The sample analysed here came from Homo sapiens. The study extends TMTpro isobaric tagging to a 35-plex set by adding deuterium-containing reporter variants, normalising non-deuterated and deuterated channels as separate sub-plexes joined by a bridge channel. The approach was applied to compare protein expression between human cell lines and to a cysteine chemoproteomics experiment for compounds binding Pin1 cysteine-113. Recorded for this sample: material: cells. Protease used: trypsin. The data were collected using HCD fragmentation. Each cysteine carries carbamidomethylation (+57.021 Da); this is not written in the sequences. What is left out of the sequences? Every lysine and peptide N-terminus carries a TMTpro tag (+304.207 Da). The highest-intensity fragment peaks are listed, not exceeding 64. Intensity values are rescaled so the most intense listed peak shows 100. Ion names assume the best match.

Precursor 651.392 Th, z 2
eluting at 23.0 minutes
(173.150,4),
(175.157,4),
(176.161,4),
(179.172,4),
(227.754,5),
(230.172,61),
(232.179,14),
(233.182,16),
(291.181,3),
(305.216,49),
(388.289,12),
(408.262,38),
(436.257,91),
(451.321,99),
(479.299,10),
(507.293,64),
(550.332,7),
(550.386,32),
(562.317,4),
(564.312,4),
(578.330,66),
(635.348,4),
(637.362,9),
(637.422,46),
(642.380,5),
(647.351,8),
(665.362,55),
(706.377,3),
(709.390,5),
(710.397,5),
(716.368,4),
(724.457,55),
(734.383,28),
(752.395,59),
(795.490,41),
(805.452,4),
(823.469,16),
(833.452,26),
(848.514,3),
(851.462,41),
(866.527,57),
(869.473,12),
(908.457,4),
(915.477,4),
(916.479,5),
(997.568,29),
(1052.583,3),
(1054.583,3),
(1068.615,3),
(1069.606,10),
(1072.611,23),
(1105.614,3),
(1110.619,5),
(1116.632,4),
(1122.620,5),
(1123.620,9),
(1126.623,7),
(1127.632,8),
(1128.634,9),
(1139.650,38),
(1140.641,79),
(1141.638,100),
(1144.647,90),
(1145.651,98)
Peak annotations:
451.321: y1
550.386: y2
637.422: y3
724.457: y4
795.490: y5
866.527: y6
436.257: b1
507.293: b2
578.330: b3
665.362: b4
752.395: b5
851.462: b6
848.514: y6-H2O
647.351: b4-H2O
734.383: b5-H2O
833.452: b6-H2O
408.262: a1
479.299: a2
550.332: a3
823.469: a6
642.380: precursor-H2O++
305.216: whole tag
Proposed peptide: MAASSVK
Est. probability: 0.99
Competing matches: none
Intensity explained: 56% | Cleavages seen: 6 of 6 | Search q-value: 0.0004 | Protein's organism: Homo sapiens | Order taken from the database: none